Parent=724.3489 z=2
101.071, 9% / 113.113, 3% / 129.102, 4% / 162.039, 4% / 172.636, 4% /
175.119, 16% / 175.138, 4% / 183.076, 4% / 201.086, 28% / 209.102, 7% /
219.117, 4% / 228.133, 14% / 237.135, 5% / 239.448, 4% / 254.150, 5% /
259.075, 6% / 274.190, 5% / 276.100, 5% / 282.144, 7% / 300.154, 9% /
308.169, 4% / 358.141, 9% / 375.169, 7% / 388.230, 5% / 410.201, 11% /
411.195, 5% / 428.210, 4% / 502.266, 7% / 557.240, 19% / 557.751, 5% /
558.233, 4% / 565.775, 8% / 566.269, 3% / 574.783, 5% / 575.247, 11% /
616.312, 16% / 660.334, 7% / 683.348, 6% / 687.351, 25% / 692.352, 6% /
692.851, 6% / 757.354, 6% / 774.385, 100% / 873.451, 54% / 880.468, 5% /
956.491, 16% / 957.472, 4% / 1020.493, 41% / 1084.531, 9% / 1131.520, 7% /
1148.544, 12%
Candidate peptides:
1. EAVQM[Oxidation]VSANNNVR - 99%
Chemical formula: C57H98N20O22S
Calculated monoisotopic mass: 1446.6885 Da
Bonds covered: 11 of 12
Precursor neutral mass: 1446.683 Da
Order taken from the database: E1-A2
Assigned peaks:
- y7, 774.39
- y8, 873.45
- y9, 1020.49
- b2, 201.09
- y6, 687.35
- b5-H2O, 557.24
- y9-CH4SO, 956.49
- y1, 175.12
- y5, 616.31
- int(VQ), 228.13
- y10, 1148.54
- b4-H2O, 410.20
- b5, 575.25
- immonium Q, 101.07
- b3, 300.15
- y10-H2O 2+, 565.78
- y4, 502.27
- int(VQM[Oxidation]), 375.17
- y10-NH3, 1131.52
- b3-H2O, 282.14
- prec-CH4SO 2+ iso1, 692.85
- prec-CH4SO 2+, 692.35
- y7-NH3, 757.35
- int(QM[Oxidation]), 276.10
- y2, 274.19
- y3, 388.23
- y10 2+, 574.78
- b4, 428.21
- b2-H2O, 183.08
- y10-NH3 2+, 566.27

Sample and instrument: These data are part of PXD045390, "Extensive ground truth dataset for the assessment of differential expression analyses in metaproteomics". Proteolytic enzyme: trypsin. Spectra were recorded on Orbitrap Exploris 480 using HCD fragmentation.